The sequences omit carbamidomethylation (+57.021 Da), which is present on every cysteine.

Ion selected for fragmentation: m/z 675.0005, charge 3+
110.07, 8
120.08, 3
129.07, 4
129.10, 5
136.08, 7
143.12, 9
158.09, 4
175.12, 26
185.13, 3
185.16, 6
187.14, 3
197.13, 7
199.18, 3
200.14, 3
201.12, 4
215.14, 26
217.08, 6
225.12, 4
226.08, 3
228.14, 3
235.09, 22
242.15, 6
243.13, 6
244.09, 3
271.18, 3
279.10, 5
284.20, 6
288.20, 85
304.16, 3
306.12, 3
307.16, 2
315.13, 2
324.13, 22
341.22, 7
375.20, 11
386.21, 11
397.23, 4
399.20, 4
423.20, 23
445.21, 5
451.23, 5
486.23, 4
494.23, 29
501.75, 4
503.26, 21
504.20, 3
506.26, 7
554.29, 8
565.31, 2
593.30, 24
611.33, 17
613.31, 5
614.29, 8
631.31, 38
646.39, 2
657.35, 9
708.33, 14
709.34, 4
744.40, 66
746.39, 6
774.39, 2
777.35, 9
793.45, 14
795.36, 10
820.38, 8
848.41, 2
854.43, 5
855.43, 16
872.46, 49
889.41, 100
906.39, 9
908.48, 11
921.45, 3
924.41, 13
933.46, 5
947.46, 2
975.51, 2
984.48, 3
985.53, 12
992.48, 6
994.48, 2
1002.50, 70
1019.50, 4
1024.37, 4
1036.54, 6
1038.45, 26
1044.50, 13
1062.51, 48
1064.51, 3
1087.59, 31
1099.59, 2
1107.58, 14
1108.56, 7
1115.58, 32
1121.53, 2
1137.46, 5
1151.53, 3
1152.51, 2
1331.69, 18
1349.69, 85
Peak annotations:
175.12: y1
304.16: y2
375.20: y3
503.26: y4
631.31: y5
744.40: y6
872.46: y7
1099.59: y9
324.13: b3
423.20: b4
494.23: b5
593.30: b6
708.33: b7
795.36: b8
924.41: b9
1038.45: b10
1151.53: b11
158.09: y1-NH3
486.23: y4-NH3
613.31: y5-H2O
614.29: y5-NH3
307.16: y5-H2O²⁺
855.43: y7-NH3
306.12: b3-H2O
777.35: b8-H2O
906.39: b9-H2O
565.31: a6
110.07: H immonium
Suggested sequence: DAHVAVDSENLQLQQAER
Confidence: 99%
Could also be: none close
Mods: none | Formula: C83H135N27O32 | Precursor error: +1.5 ppm | Matched intensity: 34% | Bond coverage: 15 of 17 | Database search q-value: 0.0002 | From protein: Antifreeze protein Maxi (102654146, A0A7M7H625) | Measured neutral mass: 2021.980 Da | Order not shown by the fragments: D1-H3

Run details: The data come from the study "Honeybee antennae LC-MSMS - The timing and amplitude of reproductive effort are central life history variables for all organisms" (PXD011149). Source organism: Apis mellifera. Protease: trypsin. The spectra were recorded on Q Exactive.